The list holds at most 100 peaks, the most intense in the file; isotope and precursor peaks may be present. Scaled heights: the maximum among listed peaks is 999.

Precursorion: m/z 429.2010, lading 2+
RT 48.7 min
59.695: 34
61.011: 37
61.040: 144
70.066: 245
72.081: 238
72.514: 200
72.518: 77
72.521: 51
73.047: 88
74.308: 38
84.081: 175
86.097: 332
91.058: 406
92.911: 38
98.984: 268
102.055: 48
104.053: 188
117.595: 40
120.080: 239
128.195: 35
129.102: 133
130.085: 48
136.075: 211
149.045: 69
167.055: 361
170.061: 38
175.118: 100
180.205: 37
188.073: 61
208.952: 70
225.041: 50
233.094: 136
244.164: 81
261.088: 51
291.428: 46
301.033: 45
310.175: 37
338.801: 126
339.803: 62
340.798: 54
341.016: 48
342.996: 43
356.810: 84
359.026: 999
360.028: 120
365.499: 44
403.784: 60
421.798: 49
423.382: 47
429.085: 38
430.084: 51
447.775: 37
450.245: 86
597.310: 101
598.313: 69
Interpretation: MEFGFAR
Estimated probability: 90%
Other candidates: none close
Theoretical neutral mass: 856.3902 Da
Precursor error: -3.2 ppm
Stretches of unproven order: M1-E2, G4-A6
Peak assignments: [(120.080, "immonium F"), (104.053, "immonium M"), (233.094, "a2"), (597.310, "y5"), (175.118, "y1"), (450.245, "y4"), (598.313, "y5 iso1"), (261.088, "b2"), (102.055, "immonium E")]

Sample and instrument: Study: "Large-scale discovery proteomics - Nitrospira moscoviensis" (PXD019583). This sample is of Nitrospira moscoviensis origin. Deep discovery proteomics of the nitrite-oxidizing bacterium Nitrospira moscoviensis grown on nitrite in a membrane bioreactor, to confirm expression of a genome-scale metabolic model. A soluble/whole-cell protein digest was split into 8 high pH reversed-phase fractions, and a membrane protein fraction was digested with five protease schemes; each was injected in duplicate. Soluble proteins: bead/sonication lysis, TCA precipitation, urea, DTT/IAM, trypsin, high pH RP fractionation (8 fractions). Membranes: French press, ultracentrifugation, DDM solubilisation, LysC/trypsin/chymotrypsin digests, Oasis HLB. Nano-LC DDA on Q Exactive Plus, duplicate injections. Cleavage enzyme: trypsin.